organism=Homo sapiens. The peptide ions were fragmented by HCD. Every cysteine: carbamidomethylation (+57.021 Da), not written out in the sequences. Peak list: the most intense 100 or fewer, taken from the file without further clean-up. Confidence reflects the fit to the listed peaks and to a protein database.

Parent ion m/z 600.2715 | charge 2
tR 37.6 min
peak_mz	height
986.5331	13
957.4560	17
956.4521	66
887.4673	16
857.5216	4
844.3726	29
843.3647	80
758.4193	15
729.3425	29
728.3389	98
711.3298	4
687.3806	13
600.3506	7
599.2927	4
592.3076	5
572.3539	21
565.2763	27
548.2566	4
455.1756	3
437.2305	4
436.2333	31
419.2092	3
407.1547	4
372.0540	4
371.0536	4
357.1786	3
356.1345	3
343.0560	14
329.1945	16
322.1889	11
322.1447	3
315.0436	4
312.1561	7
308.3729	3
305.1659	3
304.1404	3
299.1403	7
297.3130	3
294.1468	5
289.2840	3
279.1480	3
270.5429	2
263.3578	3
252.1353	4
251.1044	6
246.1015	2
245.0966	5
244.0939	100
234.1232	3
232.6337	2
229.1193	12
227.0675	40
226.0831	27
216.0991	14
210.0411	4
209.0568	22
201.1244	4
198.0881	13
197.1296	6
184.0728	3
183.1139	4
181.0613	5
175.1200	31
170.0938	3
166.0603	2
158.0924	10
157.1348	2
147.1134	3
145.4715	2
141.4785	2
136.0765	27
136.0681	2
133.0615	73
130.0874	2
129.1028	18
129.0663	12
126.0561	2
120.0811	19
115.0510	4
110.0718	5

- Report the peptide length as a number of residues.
  Length: 9 residues.

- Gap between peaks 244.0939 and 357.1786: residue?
  The two peaks differ by 113.0847; this matches leucine or isoleucine (L/I), residue mass 113.0841.

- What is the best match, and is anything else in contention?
  DQLDYENFR (confidence 99%)

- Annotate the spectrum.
  F immonium 120.0811; Y immonium 136.0765; y1-NH3 158.0924; y1 175.1200; internal LD-CO 201.1244; a2 216.0991; b2-H2O 226.0831; b2-NH3 227.0675; internal LD 229.1193; b2 244.0939; b2 M+1 245.0966; y2-NH3 305.1659; y2 322.1889; b3 357.1786; internal YEN 407.1547; y3-NH3 419.2092; y3 436.2333; b4-NH3 455.1756; y4 565.2763; y5 728.3389; y5 M+1 729.3425; y6 843.3647; y6 M+1 844.3726; y7 956.4521; y7 M+1 957.4560

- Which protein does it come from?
  THO complex subunit 2 (THOC2, Q8NI27), residues 1086 to 1094.

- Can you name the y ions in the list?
  y1, y2, y3, y4, y5, y6 and y7.

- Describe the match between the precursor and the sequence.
  The calculated m/z is 600.2700, so the error is +2.5 ppm.

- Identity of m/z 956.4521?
  m/z 956.4521 is identified as y7, representing the last 7 residues (LDYENFR), charge 1+.